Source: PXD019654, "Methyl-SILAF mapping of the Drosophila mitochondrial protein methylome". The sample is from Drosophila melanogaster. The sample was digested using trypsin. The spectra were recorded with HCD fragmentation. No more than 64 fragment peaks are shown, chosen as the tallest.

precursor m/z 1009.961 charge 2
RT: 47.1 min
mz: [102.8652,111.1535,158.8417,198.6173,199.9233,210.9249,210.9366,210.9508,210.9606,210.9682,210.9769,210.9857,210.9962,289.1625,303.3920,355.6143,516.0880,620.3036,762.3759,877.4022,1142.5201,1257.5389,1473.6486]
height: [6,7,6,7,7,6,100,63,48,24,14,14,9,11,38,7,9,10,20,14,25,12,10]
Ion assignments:
y3 +GGR	289.1625
y6 +TTE	620.3036
y8 +AA	762.3759
b9	877.4022
b11 +HQ	1142.5201
b12 +D	1257.5389
Proposed sequence: ATSSSLDSQHQDAATTEGGR - probable, 90%
PTMs: none; Theoretical neutral mass: 2017.8937 Da; Bond coverage: 5 of 19; From protein: Complex I assembly factor Egm, mitochondrial (Egm, Q5U117)